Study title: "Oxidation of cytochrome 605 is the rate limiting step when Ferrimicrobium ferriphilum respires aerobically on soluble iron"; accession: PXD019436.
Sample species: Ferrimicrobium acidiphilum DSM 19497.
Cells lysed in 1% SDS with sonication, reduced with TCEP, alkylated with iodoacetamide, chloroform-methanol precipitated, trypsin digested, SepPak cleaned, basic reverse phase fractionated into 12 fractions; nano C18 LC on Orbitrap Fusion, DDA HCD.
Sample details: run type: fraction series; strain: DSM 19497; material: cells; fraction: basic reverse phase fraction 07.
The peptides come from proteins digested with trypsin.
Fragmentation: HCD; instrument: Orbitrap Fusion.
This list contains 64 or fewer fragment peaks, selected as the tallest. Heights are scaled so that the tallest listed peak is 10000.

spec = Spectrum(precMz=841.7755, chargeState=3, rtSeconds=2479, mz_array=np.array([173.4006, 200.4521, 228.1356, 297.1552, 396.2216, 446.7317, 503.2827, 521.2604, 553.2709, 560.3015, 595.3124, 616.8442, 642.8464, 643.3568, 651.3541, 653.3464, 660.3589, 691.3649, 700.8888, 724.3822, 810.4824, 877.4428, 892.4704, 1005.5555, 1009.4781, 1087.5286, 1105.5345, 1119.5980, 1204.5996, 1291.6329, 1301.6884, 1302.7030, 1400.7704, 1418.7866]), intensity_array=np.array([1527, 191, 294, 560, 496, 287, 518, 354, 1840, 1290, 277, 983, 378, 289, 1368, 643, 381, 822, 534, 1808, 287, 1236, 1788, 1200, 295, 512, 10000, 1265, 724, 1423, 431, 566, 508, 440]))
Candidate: IAHTMVAPALNLSVPMWGLSGTEK
Estimated probability: 0.90
Mods: none | Calculated monoisotopic mass: 2522.3025 Da | Error: +0.8 ppm | Taxon: Ferrimicrobium acidiphilum | Measured neutral mass: 2522.305 Da | Peptide ends: one end was not made by the enzyme | Residues the ladder does not order: I1-V6, P8-A9, P15-M16, G18-L19, S20-K24
Peak annotations: y5+ at 521.2604, y7+ at 691.3649, y8+ at 877.4428, y10+ at 1105.5345, y10++ at 553.2709, y11+ at 1204.5996, y12+ at 1291.6329, b6+ at 653.3464, b7+ at 724.3822, b9+ at 892.4704, b10+ at 1005.5555, b10++ at 503.2827, b11+ at 1119.5980, b11++ at 560.3015, b12++ at 616.8442, b13++ at 660.3589, b14+ at 1418.7866, y10-H2O+ at 1087.5286, b13-H2O+ at 1301.6884, b13-NH3+ at 1302.7030, b13-H2O++ at 651.3541, b14-H2O+ at 1400.7704, b14-H2O++ at 700.8888, internal-LN at 228.1356, internal-PALN at 396.2216